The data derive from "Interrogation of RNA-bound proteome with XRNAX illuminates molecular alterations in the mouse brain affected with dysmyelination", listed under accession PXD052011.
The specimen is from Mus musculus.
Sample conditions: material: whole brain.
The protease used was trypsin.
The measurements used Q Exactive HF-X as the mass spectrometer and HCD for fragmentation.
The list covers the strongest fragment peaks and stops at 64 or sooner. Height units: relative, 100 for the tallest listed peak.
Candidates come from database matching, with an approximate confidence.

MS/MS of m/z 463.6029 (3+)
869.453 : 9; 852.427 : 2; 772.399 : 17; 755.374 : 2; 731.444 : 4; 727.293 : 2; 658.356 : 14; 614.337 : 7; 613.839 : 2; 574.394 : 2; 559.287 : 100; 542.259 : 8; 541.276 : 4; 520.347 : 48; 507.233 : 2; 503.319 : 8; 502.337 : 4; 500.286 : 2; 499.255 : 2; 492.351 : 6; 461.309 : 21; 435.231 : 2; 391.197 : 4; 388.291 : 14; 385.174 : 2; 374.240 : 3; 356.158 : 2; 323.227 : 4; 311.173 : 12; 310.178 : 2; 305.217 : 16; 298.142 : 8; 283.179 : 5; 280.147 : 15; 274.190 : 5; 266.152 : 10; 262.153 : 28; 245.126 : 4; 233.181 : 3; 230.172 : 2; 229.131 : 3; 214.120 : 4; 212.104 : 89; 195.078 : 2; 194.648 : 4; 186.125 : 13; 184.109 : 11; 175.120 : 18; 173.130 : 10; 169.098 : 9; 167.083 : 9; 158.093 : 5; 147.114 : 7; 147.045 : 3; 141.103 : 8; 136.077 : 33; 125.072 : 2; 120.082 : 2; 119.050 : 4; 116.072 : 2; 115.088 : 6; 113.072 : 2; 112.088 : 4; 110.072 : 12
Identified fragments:
175.120  y1
262.153  y2
391.197  y3
559.287  y5
280.147  y5(2+)
658.356  y6
772.399  y7
869.453  y8
435.231  y8(2+)
520.347  b2
731.444  b4
158.093  y1-NH3
245.126  y2-NH3
541.276  y5-H2O
542.259  y5-NH3
755.374  y7-NH3
852.427  y8-NH3
502.337  b2-H2O
503.319  b2-NH3
492.351  a2
141.103  int PA-CO
169.098  int PA
184.109  int PN-CO
186.125  int NV-CO
212.104  int PN
214.120  int NV
298.142  int PAE
311.173  int PNV
385.174  int PAES
112.088  Imm-R-NH3
305.217  whole tag
Suggested sequence: SK[TMTpro]PNVPAESR, near certain
Elemental formula: C53[13C]7H102N16[15N]2O19
Calculated mass: 1387.7744 Da
Intensity explained: 71%
Bonds covered: 7 of 9
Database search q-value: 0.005
Protein: Serine/arginine-rich splicing factor 4 (Srsf4, Q8VE97)
Residues: 445-454
Species: Mus musculus
Neutral mass: 1387.787 Da